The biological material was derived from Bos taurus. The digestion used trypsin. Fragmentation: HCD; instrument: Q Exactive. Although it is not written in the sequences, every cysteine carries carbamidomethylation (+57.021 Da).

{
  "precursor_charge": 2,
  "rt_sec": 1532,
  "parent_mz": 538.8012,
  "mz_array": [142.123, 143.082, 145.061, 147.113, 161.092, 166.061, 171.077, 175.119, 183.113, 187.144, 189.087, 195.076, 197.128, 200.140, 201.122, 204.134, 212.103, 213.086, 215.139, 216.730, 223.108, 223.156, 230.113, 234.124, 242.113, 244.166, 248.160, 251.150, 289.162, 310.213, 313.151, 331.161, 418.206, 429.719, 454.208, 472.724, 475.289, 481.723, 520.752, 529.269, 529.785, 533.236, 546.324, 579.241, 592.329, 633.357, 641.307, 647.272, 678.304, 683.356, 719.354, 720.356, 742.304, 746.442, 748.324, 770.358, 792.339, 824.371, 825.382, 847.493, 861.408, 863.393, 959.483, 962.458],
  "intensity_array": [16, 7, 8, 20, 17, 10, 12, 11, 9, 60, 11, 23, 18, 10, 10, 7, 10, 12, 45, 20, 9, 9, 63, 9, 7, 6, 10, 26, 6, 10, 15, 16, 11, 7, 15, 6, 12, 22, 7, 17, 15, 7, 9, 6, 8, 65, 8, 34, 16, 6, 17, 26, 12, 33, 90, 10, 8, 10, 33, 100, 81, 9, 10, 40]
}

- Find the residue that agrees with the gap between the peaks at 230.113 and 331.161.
  Spacing 101.048 -> threonine (T), residue mass 101.048.

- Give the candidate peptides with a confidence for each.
  TQTISATQVK
Certainty: very high

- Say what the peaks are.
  {"147.113": "y1", "475.289": "y4", "546.324": "y5", "633.357": "y6", "746.442": "y7", "847.493": "y8", "230.113": "b2", "331.161": "b3", "212.103": "b2-18", "213.086": "b2-17", "313.151": "b3-18"}

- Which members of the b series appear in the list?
  b2 and b3.

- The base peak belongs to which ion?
  Identity of m/z 847.493: y8 - the last 8 residues (TISATQVK), charge 1+.